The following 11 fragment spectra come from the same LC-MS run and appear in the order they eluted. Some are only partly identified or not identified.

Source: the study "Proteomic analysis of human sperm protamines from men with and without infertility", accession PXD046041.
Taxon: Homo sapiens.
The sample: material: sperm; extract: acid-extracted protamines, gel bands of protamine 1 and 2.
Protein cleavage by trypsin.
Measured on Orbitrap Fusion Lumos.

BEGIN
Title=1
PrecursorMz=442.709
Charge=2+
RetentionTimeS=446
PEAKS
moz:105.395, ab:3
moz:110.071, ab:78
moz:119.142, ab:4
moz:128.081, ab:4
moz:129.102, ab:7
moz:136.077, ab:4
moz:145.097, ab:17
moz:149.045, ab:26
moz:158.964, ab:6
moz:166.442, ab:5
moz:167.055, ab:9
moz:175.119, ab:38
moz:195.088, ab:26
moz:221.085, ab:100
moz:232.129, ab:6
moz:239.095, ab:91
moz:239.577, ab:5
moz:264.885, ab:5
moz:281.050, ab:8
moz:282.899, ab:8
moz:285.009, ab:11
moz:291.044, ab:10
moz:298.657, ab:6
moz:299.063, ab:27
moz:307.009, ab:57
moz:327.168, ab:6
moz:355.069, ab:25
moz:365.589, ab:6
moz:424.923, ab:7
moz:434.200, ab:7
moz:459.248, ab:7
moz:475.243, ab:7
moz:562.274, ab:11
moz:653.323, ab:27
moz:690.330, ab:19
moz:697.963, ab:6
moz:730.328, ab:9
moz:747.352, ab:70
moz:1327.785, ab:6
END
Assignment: HGQSHYR (secure)
Interpreted peaks: 175.119 y1+, 475.243 y3+, 562.274 y4+, 690.330 y5+, 747.352 y6+, 195.088 b2+, 730.328 y6-NH3+, 434.200 p-NH3++, 110.071 imm H, 136.077 imm Y

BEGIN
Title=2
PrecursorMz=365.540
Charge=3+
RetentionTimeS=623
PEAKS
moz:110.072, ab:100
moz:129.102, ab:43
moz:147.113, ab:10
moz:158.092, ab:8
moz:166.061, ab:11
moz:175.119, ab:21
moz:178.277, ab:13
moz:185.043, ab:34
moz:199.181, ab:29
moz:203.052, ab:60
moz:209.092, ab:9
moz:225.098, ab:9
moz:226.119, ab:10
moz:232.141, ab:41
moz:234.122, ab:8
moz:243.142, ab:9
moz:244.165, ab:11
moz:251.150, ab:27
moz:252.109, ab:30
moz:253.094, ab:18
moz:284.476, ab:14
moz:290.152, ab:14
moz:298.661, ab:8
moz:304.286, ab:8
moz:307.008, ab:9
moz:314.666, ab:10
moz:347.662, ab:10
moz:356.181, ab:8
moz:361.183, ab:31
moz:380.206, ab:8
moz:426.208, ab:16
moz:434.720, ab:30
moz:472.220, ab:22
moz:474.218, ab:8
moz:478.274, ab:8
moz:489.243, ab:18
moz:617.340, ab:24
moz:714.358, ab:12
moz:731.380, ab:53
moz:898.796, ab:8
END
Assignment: LLHNKQEGR (secure)
Interpreted peaks: 175.119 y1+, 232.141 y2+, 361.183 y3+, 489.243 y4+, 617.340 y5+, 731.380 y6+, 434.720 y7++, 290.152 y7+++, 478.274 b4+, 158.092 y1-NH3+, 472.220 y4-NH3+, 714.358 y6-NH3+, 426.208 y7-NH3++, 199.181 a2+, 251.150 LH internal, 252.109 HN internal, 380.206 HNK internal, 110.072 imm H

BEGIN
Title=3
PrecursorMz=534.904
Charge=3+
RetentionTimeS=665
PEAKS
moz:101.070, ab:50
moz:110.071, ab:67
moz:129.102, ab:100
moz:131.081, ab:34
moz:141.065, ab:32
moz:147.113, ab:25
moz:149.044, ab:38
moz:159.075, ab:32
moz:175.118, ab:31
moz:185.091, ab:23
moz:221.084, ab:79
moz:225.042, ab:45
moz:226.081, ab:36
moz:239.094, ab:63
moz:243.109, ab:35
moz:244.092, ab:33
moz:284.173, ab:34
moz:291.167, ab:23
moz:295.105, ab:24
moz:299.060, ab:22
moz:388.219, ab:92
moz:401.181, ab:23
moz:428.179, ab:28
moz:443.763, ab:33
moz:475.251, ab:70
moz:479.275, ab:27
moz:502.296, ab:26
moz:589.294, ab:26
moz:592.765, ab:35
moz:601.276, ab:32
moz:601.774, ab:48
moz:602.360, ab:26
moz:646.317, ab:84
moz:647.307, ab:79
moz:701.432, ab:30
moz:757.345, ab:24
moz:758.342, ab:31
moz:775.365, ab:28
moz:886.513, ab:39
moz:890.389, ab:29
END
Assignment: GTQNPSQDQ(deam)GNSPSGK (probable); or GTQNPSQDQGN(deam)SPSGK (outside chance)
These differ only in where the modification sits.
Interpreted peaks, assuming the first: 147.113 y1+, 291.167 y3+, 388.219 y4+, 475.251 y5+, 589.294 y6+, 646.317 y7+, 775.365 y8+, 890.389 y9+, 601.774 y12++, 159.075 b2+, 401.181 b4+, 129.102 y1-H2O+, 757.345 y8-H2O+, 592.765 y12-H2O++, 141.065 b2-H2O+, 131.081 a2+, 428.179 PSQD internal, 101.070 imm Q

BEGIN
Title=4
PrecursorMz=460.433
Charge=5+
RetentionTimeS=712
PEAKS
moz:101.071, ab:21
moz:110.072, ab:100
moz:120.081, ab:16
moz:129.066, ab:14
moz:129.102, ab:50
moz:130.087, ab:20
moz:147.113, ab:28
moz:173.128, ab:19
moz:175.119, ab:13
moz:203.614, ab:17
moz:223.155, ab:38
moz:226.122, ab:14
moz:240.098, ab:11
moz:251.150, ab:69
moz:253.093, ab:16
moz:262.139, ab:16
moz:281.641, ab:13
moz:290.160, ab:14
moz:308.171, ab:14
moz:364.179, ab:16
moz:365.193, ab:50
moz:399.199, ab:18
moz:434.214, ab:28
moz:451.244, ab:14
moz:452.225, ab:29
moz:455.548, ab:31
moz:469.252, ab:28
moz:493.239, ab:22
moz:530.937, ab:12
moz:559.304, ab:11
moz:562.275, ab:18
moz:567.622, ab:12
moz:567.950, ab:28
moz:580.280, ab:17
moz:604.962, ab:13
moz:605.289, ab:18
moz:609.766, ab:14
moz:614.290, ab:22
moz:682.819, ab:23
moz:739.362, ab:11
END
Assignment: HLGGSQQLLHN(deam)KQEGRDHDK (uncertain); or HLGGSQQLLHNKQ(deam)EGRDHDK (uncertain)
These differ only in where the modification sits.
Interpreted peaks, assuming the first: 147.113 y1+, 262.139 y2+, 399.199 y3+, 364.179 y6++, 614.290 y10++, 682.819 y11++, 455.548 y11+++, 739.362 y12++, 493.239 y12+++, 530.937 y13+++, 251.150 b2+, 308.171 b3+, 365.193 b4+, 452.225 b5+, 580.280 b6+, 129.102 y1-H2O+, 130.087 y1-NH3+, 605.289 y10-H2O++, 290.160 b3-H2O+, 434.214 b5-H2O+, 562.275 b6-H2O+, 281.641 b6-H2O++, 223.155 a2+, 253.093 HN(deam) internal, 101.071 imm Q, 110.072 imm H

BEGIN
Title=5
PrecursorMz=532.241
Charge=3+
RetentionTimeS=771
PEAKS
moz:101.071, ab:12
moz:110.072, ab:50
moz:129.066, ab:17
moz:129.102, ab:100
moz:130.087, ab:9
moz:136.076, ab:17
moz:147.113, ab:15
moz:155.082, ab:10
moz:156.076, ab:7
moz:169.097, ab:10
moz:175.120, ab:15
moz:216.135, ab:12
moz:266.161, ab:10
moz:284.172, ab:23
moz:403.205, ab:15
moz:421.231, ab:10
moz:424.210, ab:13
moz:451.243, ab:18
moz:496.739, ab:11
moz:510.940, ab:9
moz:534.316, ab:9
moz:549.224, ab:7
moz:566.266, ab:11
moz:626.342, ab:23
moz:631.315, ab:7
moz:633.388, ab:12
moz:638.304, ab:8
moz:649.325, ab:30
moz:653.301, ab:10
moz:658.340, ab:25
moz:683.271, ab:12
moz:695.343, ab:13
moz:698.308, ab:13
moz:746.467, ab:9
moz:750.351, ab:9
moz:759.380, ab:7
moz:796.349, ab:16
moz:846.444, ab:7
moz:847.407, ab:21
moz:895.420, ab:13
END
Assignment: GAAPGRGT(ph)PPSYGGGGR (probable)
Interpreted peaks: 175.120 y1+, 403.205 y5+, 566.266 y6+, 653.301 y7+, 750.351 y8+, 847.407 y9+, 424.210 y9++, 698.308 y14++, 129.066 b2+, 649.325 y14-H3PO4++, 101.071 a2+, 136.076 imm Y

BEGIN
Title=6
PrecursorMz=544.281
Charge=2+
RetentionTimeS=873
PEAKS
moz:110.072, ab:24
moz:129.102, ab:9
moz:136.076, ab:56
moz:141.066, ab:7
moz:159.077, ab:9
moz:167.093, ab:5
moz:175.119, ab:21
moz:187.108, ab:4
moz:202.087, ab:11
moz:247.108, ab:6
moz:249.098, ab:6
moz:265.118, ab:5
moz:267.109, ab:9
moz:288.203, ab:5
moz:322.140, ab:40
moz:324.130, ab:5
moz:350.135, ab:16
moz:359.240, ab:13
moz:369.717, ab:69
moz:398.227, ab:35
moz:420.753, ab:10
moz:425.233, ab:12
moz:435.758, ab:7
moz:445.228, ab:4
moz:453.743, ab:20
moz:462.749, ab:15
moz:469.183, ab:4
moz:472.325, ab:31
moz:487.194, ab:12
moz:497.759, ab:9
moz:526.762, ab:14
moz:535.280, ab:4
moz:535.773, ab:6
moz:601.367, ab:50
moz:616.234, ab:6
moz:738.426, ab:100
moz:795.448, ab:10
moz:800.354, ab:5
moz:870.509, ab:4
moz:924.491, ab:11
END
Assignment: YE(cam)HELALR (favoured)
Interpreted peaks: 175.119 y1+, 288.203 y2+, 359.240 y3+, 472.325 y4+, 601.367 y5+, 738.426 y6+, 369.717 y6++, 924.491 y7+, 462.749 y7++, 350.135 b2+, 487.194 b3+, 616.234 b4+, 800.354 b6+, 453.743 y7-H2O++, 469.183 b3-H2O+, 322.140 a2+, 535.280 p-H2O++, 535.773 p-NH3++, 249.098 HE-H2O internal, 267.109 HE internal, 324.130 E(cam)H internal, 110.072 imm H, 136.076 imm Y

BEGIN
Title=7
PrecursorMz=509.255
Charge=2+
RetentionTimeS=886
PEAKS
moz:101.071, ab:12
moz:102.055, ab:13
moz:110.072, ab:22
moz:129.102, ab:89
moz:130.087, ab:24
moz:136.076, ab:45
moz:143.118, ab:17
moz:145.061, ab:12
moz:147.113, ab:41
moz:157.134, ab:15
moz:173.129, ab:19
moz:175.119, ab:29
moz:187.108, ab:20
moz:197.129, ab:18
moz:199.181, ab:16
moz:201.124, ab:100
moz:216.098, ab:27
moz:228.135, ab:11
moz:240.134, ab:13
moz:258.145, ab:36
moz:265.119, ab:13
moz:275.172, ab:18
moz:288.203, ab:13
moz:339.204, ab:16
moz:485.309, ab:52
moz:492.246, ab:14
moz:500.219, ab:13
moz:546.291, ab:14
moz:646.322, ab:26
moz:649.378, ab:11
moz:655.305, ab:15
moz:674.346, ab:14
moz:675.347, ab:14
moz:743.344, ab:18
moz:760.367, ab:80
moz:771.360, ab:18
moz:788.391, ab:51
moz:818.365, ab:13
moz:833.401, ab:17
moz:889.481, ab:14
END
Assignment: SGIN(deam)C(cam)PIQK (probable); or SGINC(cam)PIQ(deam)K (outside chance)
These differ only in where the modification sits.
Interpreted peaks, assuming the first: 147.113 y1+, 275.172 y2+, 485.309 y4+, 760.367 y6+, 145.061 b2+, 258.145 b3+, 743.344 b7+, 129.102 y1-H2O+, 130.087 y1-NH3+, 240.134 b3-H2O+, 339.204 PIQ internal, 101.071 imm Q

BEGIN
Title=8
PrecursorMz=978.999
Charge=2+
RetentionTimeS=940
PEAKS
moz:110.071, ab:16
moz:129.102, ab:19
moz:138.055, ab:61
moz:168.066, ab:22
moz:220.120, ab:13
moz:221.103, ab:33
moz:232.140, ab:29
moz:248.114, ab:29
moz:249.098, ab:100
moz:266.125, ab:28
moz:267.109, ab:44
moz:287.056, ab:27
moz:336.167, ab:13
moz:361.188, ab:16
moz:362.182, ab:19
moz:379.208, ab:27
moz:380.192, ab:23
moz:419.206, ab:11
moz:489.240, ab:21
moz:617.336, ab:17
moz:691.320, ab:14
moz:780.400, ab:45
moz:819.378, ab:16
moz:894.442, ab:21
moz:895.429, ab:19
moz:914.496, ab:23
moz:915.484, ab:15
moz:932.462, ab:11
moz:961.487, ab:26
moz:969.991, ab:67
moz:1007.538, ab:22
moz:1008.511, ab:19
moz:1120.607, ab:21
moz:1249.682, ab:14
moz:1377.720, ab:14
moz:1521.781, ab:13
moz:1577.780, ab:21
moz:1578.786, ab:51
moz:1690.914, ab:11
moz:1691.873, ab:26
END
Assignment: QHLGGSQ(deam)QLLNYKQEGR (uncertain); or QHLGGSQQ(deam)LLNYKQEGR (uncertain); or QHLGGSQQLLN(deam)YKQEGR (outside chance)
These differ only in where the modification sits.
Interpreted peaks, assuming the first: 232.140 y2+, 361.188 y3+, 489.240 y4+, 617.336 y5+, 780.400 y6+, 894.442 y7+, 1007.538 y8+, 1120.607 y9+, 1377.720 y11+, 1521.781 y13+, 1578.786 y14+, 1691.873 y15+, 266.125 b2+, 379.208 b3+, 248.114 b2-H2O+, 249.098 b2-NH3+, 362.182 b3-NH3+, 419.206 b4-NH3+, 691.320 b7-H2O+, 819.378 b8-H2O+, 932.462 b9-H2O+, 969.991 p-H2O++, 110.071 imm H

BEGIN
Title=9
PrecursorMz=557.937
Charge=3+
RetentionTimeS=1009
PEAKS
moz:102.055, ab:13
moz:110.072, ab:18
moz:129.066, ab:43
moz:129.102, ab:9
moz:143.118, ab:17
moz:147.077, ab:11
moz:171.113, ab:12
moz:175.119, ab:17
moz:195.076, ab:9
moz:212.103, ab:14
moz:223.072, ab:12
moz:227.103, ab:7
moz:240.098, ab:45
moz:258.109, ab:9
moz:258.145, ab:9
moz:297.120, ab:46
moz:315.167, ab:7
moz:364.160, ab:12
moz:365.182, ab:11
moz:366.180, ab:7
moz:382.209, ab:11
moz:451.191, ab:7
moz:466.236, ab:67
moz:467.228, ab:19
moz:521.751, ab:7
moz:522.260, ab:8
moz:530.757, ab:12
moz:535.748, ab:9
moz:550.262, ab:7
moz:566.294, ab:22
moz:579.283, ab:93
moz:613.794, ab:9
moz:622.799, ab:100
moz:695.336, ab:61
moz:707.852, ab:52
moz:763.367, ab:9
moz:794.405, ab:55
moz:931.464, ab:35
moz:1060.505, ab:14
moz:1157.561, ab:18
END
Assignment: EQGLSPEHVEVYER (secure)
Interpreted peaks: 175.119 y1+, 467.228 y3+, 566.294 y4+, 695.336 y5+, 794.405 y6+, 931.464 y7+, 466.236 y7++, 1060.505 y8+, 530.757 y8++, 1157.561 y9+, 579.283 y9++, 622.799 y10++, 707.852 y12++, 258.109 b2+, 521.751 y8-H2O++, 613.794 y10-H2O++, 763.367 y13-NH3++, 240.098 b2-H2O+, 297.120 b3-H2O+, 102.055 a1+, 143.118 GL-CO internal, 171.113 GL internal, 227.103 PE internal, 258.145 GLS internal, 364.160 PEH internal, 366.180 EHV internal, 451.191 SPEH internal, 110.072 imm H

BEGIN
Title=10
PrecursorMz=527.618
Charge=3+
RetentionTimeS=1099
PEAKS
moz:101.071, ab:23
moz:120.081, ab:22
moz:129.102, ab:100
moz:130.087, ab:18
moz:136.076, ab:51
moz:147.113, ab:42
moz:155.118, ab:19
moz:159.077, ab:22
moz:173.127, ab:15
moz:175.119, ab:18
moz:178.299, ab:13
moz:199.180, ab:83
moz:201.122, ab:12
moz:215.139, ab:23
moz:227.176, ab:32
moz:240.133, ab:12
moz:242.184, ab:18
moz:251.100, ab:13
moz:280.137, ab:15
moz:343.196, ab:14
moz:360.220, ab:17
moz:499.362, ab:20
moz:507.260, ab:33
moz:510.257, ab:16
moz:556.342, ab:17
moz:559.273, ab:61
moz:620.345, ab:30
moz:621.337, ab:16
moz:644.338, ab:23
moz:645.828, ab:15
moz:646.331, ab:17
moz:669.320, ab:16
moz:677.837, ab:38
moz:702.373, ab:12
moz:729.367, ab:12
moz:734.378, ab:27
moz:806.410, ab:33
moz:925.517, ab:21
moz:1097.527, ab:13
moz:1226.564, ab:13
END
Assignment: LLKEYQE(cam)LM(ox)NVK (probable)
Interpreted peaks: 147.113 y1+, 360.220 y3+, 507.260 y4+, 620.345 y5+, 806.410 y6+, 1097.527 y8+, 1226.564 y9+, 677.837 y10++, 734.378 y11++, 227.176 b2+, 129.102 y1-H2O+, 130.087 y1-NH3+, 343.196 y3-NH3+, 556.342 y5-CH4SO+, 669.320 y10-NH3++, 199.180 a2+, 242.184 LK internal, 101.071 imm Q, 136.076 imm Y

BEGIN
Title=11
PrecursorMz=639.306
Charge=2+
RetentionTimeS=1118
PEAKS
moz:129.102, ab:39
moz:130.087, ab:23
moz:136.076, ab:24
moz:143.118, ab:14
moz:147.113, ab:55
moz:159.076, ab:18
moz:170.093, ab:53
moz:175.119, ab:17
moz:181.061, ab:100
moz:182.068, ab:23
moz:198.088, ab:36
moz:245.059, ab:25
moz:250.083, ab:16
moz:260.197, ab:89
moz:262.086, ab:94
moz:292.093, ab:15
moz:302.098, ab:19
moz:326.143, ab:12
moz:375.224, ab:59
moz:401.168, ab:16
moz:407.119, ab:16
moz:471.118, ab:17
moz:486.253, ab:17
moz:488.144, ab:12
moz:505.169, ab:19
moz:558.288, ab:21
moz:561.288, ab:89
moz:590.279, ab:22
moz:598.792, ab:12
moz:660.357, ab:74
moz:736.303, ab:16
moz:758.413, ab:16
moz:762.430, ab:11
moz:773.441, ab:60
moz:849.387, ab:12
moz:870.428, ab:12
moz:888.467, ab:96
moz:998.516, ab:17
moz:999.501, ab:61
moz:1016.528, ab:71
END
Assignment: NM(ox)QDLVE(cam)DLK (favoured)
Interpreted peaks: 147.113 y1+, 260.197 y2+, 375.224 y3+, 561.288 y4+, 660.357 y5+, 773.441 y6+, 888.467 y7+, 1016.528 y8+, 262.086 b2+, 505.169 b4+, 129.102 y1-H2O+, 130.087 y1-NH3+, 998.516 y8-H2O+, 999.501 y8-NH3+, 198.088 b2-CH4SO+, 245.059 b2-NH3+, 326.143 b3-CH4SO+, 488.144 b4-NH3+, 302.098 E(cam)D internal, 401.168 VE(cam)D internal